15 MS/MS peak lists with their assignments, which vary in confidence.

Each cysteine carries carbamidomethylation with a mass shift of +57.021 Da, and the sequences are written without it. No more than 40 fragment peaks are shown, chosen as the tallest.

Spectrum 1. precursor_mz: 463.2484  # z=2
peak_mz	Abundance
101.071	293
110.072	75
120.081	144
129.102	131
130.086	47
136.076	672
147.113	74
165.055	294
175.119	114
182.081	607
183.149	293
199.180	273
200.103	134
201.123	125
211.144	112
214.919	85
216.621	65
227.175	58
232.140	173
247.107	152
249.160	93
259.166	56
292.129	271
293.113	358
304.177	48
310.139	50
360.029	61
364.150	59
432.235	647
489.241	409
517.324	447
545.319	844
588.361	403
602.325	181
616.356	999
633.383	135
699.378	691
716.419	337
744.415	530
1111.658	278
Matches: {"RFQIAQY": "99%"}
Elemental formula: C43H64N12O11; Precursor mass error: +0.5 ppm; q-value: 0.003; Protein match: Thymidine kinase, cytosolic (TK1, P04183); Position in protein: 42-48; Specificity: one end was not made by the enzyme
Annotation:
ion	m/z
Imm-Q	101.071
Imm-F	120.081
Imm-Y	136.076
y(1)	182.081
int(AQ)	200.103
y(2)-H2O	292.129
y(2)-NH3	293.113
b(2)	304.177
y(2)	310.139
y(3)-NH3	364.150
b(3)	432.235
a(4)	517.324
b(4)	545.319
a(5)	588.361
b(5)	616.356
a(6)	716.419
b(6)	744.415

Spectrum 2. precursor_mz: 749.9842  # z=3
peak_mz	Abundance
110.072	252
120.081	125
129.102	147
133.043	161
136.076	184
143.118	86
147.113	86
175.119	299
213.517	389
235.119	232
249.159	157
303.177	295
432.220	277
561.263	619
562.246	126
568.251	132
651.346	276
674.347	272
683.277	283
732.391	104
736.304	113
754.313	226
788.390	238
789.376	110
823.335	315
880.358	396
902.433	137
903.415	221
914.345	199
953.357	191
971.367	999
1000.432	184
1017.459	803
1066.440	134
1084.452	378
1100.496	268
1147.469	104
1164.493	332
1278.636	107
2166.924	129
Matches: {"HPDFADACGLM(+15.99)NNN(+0.98)IEEQR": "45%", "HPDFADACGLM(+15.99)NN(+0.98)NIEEQR": "40%", "HPDFADACGLM(+15.99)N(+0.98)NNIEEQR": "10%"}
The fragments leave the site open.
Protein match: Dynamin-1-like protein (DNM1L, O00429); Position in protein: 498-516
Annotation (first sequence):
ion	m/z
Imm-H	110.072
Imm-F	120.081
Imm-C(cam)	133.043
y(1)	175.119
b(2)	235.119
y(2)	303.177
y(3)	432.220
y(4)	561.263
b(5)	568.251
y(5)	674.347
b(6)	683.277
b(7)-H2O	736.304
b(7)	754.313
y(6)	789.376
y(7)	903.415
b(8)	914.345
b(9)-H2O	953.357
b(9)	971.367
y(8)-NH3	1000.432
y(8)	1017.459
b(10)-H2O	1066.440
b(10)	1084.452
y(9)-CH4SO	1100.496
y(9)-NH3	1147.469
y(9)	1164.493

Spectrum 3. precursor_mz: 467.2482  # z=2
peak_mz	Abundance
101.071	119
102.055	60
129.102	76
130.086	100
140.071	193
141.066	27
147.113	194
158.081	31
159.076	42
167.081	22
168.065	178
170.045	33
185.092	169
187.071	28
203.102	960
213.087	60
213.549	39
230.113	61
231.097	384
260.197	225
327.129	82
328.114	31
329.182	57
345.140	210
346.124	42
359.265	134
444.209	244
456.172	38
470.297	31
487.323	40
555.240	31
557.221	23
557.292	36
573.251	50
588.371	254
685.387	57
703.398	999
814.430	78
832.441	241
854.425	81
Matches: {"TEDKEALK": "99%"}
Elemental formula: C39H68N10O16; Precursor mass error: +0.4 ppm; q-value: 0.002; Protein match: Poly [ADP-ribose] polymerase 1 (PARP1, P09874); Position in protein: 189-196; Specificity: one end was not made by the enzyme
Annotation:
ion	m/z
Imm-E	102.055
y(1)-H2O	129.102
y(1)-NH3	130.086
y(1)	147.113
a(2)	203.102
b(2)-H2O	213.087
b(2)	231.097
y(2)	260.197
b(3)-H2O	328.114
int(KEA)	329.182
b(3)	346.124
int(DKEA)	444.209
y(5)	588.371
y(6)-H2O	685.387
y(6)	703.398
y(7)-H2O	814.430
y(7)	832.441

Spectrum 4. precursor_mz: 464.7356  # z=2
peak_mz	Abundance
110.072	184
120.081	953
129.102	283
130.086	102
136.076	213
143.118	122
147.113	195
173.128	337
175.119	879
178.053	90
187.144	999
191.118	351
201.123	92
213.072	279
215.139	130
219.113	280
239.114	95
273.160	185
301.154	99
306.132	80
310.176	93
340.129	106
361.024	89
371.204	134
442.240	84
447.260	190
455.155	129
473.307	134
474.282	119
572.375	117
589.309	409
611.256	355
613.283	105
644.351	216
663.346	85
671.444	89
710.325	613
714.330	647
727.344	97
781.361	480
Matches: {"TLTSDTYK": "98%"}
Elemental formula: C40H65N9O16; Precursor mass error: +1.9 ppm; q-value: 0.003; Protein match: Calpain-2 catalytic subunit (CAPN2, P17655); Position in protein: 347-354; Specificity: one end was not made by the enzyme
Annotation:
ion	m/z
y(1)-H2O	129.102
y(1)-NH3	130.086
Imm-Y	136.076
y(1)	147.113
a(2)	187.144
b(2)	215.139
y(2)	310.176
y(5)	613.283
y(6)	714.330

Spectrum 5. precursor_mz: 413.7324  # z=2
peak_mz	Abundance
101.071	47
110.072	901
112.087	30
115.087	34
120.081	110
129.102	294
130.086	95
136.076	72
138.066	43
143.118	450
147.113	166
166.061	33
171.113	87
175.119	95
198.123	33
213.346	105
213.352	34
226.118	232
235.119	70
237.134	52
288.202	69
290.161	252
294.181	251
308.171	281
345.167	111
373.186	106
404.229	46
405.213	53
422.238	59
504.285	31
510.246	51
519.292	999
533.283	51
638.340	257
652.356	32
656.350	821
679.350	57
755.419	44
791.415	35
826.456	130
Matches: {"AVHPQFK": "99%"}
Elemental formula: C39H59N11O9; Precursor mass error: +0.6 ppm; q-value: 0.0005; Protein match: Isochorismatase domain-containing protein 2 (ISOC2, Q96AB3); Position in protein: 172-178; Specificity: one end was not made by the enzyme
Annotation:
ion	m/z
Imm-Q	101.071
Imm-H	110.072
Imm-F	120.081
y(1)-H2O	129.102
y(1)-NH3	130.086
a(2)	143.118
y(1)	147.113
b(2)	171.113
int(PQ-CO)	198.123
int(PQ)	226.118
int(HP)	235.119
int(VH)	237.134
b(3)-H2O	290.161
y(2)	294.181
b(3)	308.171
int(PQF)	373.186
y(3)-H2O	404.229
y(3)	422.238
int(HPQF)	510.246
y(4)	519.292
b(5)	533.283
y(5)	656.350
y(6)	755.419
p	826.456

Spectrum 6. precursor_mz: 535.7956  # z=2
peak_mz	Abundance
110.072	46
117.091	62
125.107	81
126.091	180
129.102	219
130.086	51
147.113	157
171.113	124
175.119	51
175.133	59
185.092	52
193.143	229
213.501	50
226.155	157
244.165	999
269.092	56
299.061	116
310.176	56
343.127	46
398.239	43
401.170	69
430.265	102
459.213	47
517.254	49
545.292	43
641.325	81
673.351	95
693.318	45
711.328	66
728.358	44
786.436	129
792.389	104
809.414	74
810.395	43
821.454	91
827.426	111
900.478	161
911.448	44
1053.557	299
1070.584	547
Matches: {"(+42.01)-KNIQDSVPK": "90%"}
Elemental formula: C46H79N13O16; Precursor mass error: -0.1 ppm; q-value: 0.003; Protein match: Dynamin-1-like protein (DNM1L, O00429); Position in protein: 660-668
Annotation:
ion	m/z
y(1)-H2O	129.102
y(1)-NH3	130.086
y(1)	147.113
b(1)	171.113
y(2)-H2O	226.155
y(2)	244.165
b(3)	398.239
y(4)	430.265
y(5)	545.292
b(5)	641.325
y(6)	673.351
b(6)-NH3	711.328
b(6)	728.358
y(7)	786.436
b(7)-H2O	809.414
b(7)-NH3	810.395
b(7)	827.426
y(8)	900.478
p	1070.584

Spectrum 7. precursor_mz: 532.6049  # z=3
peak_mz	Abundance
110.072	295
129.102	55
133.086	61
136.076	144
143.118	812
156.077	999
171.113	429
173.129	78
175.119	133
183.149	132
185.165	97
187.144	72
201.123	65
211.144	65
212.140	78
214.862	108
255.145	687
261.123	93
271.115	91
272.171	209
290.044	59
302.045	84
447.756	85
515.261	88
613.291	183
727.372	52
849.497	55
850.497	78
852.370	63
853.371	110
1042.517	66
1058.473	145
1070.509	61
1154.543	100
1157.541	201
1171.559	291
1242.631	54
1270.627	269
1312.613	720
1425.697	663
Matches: {"AVLSAEQLRDEEVH": "85%", "none of these": "15%"}
Elemental formula: C67H110N20O25; Precursor mass error: -1.4 ppm; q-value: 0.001; Protein match: Serpin H1 (SERPINH1, P50454); Position in protein: 95-108; Specificity: one end was not made by the enzyme
Annotation:
ion	m/z
Imm-H	110.072
a(2)	143.118
y(1)	156.077
b(2)	171.113
int(LS-CO)	173.129
int(LS)	201.123
y(2)	255.145
y(10)^2	613.291
y(9)	1154.543
y(11)	1312.613
y(12)	1425.697

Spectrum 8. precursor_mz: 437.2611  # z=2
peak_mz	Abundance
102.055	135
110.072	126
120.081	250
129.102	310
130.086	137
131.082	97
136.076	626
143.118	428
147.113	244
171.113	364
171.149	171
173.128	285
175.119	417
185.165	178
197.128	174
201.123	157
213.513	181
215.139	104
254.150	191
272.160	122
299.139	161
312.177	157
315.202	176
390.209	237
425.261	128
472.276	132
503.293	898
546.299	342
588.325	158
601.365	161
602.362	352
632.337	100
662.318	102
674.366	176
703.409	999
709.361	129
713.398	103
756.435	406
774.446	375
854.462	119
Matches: {"VATVIQSR": "99%"}
Elemental formula: C37H68N12O12; Precursor mass error: -0.4 ppm; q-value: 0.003; Protein match: Vacuolar protein sorting-associated protein 35 (VPS35, Q96QK1); Position in protein: 332-339; Specificity: one end was not made by the enzyme
Annotation:
ion	m/z
a(2)	143.118
b(2)	171.113
int(TV-CO)	173.128
y(1)	175.119
int(TV)	201.123
b(3)-H2O	254.150
b(3)	272.160
y(3)	390.209
y(4)	503.293
y(5)	602.362
y(6)	703.409
y(7)-H2O	756.435
y(7)	774.446

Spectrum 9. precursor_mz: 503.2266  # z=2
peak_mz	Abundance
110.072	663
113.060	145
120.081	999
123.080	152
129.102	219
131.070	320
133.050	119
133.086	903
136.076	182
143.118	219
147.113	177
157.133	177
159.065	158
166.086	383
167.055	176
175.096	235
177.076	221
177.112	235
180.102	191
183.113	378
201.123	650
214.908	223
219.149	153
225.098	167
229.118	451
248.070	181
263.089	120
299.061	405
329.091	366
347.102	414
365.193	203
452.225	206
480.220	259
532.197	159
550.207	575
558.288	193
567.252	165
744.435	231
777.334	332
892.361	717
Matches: {"LDNLHSCF": "95%"}
Elemental formula: C43H64N12O14S; Precursor mass error: +0.1 ppm; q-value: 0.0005; Protein match: Aspartyl aminopeptidase (DNPEP, Q9ULA0); Position in protein: 273-280; Specificity: one end was not made by the enzyme
Annotation:
ion	m/z
Imm-H	110.072
Imm-F	120.081
y(1)	166.086
a(2)	201.123
b(2)	229.118
int(NLH)	365.193
int(NLHS)	452.225
int(DNLH)	480.220
y(4)-H2O	532.197
y(4)	550.207
y(6)	777.334
y(7)	892.361

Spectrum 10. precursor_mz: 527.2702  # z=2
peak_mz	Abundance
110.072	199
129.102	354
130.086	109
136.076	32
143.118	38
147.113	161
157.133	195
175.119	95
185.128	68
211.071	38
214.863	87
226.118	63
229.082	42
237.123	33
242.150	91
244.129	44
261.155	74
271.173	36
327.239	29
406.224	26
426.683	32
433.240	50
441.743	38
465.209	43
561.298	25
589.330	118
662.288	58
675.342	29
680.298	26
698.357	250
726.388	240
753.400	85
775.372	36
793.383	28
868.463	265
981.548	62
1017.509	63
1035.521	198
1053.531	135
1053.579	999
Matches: {"(+42.01)-EGVHGGTLNK": "85%", "none of these": "15%"}
Elemental formula: C44H72N14O16; Precursor mass error: +0.7 ppm; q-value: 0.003; Protein match: Isoform IIb of Profilin-2 (PFN2, P35080-2); Position in protein: 117-126
Annotation:
ion	m/z
Imm-H	110.072
y(1)-H2O	129.102
y(1)-NH3	130.086
y(1)	147.113
b(2)-H2O	211.071
b(2)	229.082
y(2)-NH3	244.129
y(2)	261.155
y(9)^2	441.743
b(4)	465.209
y(6)	589.330
b(7)-H2O	662.288
b(7)	680.298
y(7)	726.388
b(8)-H2O	775.372
b(8)	793.383
p	1053.531

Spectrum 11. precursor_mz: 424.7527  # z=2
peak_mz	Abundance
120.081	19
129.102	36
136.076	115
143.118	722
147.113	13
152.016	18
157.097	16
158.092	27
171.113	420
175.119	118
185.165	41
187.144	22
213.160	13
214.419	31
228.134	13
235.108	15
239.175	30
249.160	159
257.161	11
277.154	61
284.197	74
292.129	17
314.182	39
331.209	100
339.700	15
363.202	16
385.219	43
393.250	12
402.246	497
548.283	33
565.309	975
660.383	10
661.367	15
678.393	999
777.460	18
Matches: {"AVIYAGVR": "99%"}
Elemental formula: C39H65N11O10; Precursor mass error: -0.9 ppm; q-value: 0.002; Protein match: ATP synthase F(1) complex subunit alpha, mitochondrial (ATP5F1A, P25705); Position in protein: 486-493; Specificity: one end was not made by the enzyme
Annotation:
ion	m/z
int(GV-CO)	129.102
Imm-Y	136.076
a(2)	143.118
int(GV)	157.097
y(1)-NH3	158.092
b(2)	171.113
y(1)	175.119
int(VI-CO)	185.165
int(VI)	213.160
int(AGV)	228.134
int(YA)	235.108
int(IY-CO)	249.160
y(2)-NH3	257.161
int(IY)	277.154
b(3)	284.197
int(YAG)	292.129
y(3)-NH3	314.182
y(3)	331.209
y(6)^2	339.700
y(4)-NH3	385.219
y(4)	402.246
y(5)-NH3	548.283
y(5)	565.309
y(6)-NH3	661.367
y(6)	678.393
y(7)	777.460

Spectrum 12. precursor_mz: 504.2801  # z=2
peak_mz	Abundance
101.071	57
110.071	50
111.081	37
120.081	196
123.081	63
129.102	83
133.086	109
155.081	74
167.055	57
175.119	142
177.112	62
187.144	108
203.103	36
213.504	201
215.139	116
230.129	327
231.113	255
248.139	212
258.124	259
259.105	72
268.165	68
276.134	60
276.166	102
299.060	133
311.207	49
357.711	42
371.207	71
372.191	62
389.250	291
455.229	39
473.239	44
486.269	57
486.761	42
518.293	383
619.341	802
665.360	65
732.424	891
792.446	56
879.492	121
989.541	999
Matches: {"QFLTELTR": "99%"}
Elemental formula: C45H74N12O14; Precursor mass error: +0.9 ppm; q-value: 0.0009; Protein match: Signal recognition particle 14 kDa protein (SRP14, P37108); Position in protein: 8-15; Specificity: one end was not made by the enzyme
Annotation:
ion	m/z
a(1)	101.071
Imm-F	120.081
y(1)	175.119
int(LT-CO)	187.144
int(LT)	215.139
a(2)	248.139
b(2)-H2O	258.124
b(2)-NH3	259.105
b(2)	276.134
y(2)	276.166
y(6)-H2O^2	357.711
b(3)-H2O	371.207
b(3)-NH3	372.191
y(3)	389.250
b(4)-NH3	473.239
y(4)	518.293
y(5)	619.341
y(6)	732.424
y(7)	879.492

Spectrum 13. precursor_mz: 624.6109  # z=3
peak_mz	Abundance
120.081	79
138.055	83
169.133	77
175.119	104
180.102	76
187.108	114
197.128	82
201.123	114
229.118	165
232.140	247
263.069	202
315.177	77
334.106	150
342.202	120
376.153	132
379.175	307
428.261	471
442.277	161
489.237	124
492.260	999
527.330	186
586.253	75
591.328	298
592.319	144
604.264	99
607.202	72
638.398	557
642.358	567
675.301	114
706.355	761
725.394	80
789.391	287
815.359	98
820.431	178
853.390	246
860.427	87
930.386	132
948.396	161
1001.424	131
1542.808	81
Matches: {"LDLMDAGTDAM(+31.99)DVLM(+15.99)GR": "35%", "LDLM(+15.99)DAGTDAMDVLM(+31.99)GR": "30%", "LDLM(+15.99)DAGTDAM(+31.99)DVLMGR": "25%"}
The fragments leave the site open.
Protein match: Dynamin-1-like protein (DNM1L, O00429); Position in protein: 217-233
Annotation (first sequence):
ion	m/z
y(1)	175.119
a(2)	201.123
b(2)	229.118
y(2)	232.140
y(3)-CH4SO	315.177
b(3)	342.202
y(3)	379.175
y(4)-CH4SO	428.261
y(4)	492.260
y(5)-CH4SO	527.330
y(5)	591.328
y(6)-CH4SO	642.358
y(6)	706.355

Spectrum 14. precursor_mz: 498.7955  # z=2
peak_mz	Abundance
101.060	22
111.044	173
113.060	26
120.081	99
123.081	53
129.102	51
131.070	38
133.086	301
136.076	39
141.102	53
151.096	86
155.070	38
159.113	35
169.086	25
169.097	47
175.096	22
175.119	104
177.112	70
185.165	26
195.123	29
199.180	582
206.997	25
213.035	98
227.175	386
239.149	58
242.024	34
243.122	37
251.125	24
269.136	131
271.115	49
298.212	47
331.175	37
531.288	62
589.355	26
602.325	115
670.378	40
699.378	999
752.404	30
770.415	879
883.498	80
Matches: {"IIAPANLER": "99%"}
Elemental formula: C44H77N13O13; Precursor mass error: +0.1 ppm; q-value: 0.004; Protein match: Abl interactor 2 (ABI2, Q9NYB9); Position in protein: 124-132
Annotation:
ion	m/z
int(AP-CO)	141.102
int(AP)	169.097
y(1)	175.119
a(2)	199.180
b(2)	227.175
b(3)	298.212
y(4)	531.288
y(5)	602.325
y(6)	699.378
y(7)-H2O	752.404
y(7)	770.415
y(8)	883.498

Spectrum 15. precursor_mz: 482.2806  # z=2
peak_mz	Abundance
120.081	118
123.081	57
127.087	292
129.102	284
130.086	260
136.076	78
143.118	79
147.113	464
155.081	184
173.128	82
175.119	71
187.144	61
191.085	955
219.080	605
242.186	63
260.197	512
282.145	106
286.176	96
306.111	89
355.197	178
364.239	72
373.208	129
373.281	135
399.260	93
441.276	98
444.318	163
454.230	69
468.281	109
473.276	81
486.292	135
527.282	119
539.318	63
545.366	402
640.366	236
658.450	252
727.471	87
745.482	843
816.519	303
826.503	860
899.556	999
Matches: {"M(+15.99)ASLTAILK": "99%"}
Elemental formula: C42H78N10O13S; Precursor mass error: -0.4 ppm; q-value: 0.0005; Protein match: Ketosamine-3-kinase (FN3KRP, Q9HA64); Position in protein: 56-64; Specificity: one end was not made by the enzyme
Annotation:
ion	m/z
y(1)-H2O	129.102
y(1)-NH3	130.086
y(1)	147.113
b(2)-CH4SO	155.081
a(2)	191.085
b(2)	219.080
y(2)-H2O	242.186
y(2)	260.197
int(LTA)	286.176
b(3)	306.111
b(4)-CH4SO	355.197
y(7)-H2O^2	364.239
int(ASLT)	373.208
y(3)	373.281
int(LTAI)	399.260
y(4)	444.318
p-H2O^2	473.276
b(6)-CH4SO	527.282
y(5)	545.366
b(7)-CH4SO	640.366
y(6)	658.450
y(7)-H2O	727.471
y(7)	745.482
y(8)	816.519

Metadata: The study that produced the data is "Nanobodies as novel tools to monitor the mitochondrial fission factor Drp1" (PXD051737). The sample analysed here came from Homo sapiens. Digestion was done with trypsin. Measured on Q Exactive HF. Fragments with a clear isotope pattern were recalculated as singly charged ions.